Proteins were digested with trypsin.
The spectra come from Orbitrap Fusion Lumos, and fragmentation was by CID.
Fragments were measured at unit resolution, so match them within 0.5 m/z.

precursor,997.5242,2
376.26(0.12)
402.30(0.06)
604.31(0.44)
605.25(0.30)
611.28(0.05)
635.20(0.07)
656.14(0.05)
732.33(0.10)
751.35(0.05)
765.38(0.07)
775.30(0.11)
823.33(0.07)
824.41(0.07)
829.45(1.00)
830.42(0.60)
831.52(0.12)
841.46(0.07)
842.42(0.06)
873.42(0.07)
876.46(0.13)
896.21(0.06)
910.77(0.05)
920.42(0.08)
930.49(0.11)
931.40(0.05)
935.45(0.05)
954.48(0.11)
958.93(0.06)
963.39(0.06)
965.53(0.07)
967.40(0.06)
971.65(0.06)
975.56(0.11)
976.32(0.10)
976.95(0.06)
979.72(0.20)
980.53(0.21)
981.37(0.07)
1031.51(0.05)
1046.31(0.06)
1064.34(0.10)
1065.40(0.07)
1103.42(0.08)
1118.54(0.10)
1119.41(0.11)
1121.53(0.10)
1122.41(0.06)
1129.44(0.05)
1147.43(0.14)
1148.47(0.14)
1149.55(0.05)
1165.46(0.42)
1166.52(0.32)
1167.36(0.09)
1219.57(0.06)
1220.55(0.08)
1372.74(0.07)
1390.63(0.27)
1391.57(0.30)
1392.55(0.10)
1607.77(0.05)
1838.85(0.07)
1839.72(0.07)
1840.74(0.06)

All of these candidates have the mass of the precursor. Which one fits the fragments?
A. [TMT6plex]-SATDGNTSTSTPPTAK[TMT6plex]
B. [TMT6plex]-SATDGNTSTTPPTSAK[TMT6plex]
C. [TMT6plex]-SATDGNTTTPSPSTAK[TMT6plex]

Final answer: B, [TMT6plex]-SATDGNTSTTPPTSAK[TMT6plex].

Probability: 0.99
Peak identities: 376.26 y1 +K[TMT6plex], 635.20 y4 +TSA, 732.33 y5 +P, 829.45 y6 +P, 930.49 y7 +T, 1031.51 y8 +T, 1118.54 y9 +S, 1219.57 y10 +T, 1390.63 y12 +GN, 604.31 b4, 775.30 b6 +GN, 876.46 b7 +T, 963.39 b8 +S, 1064.34 b9 +T, 1165.46 b10 +T, 1372.74 y12-H2O, 1046.31 b9-H2O, 1147.43 b10-H2O, 1148.47 b10-NH3, 935.45 a8, 830.42 y6 iso1, 931.40 y7 iso1, 1065.40 b9 iso1, 1149.55 b10-NH3 iso1, 1166.52 b10 iso1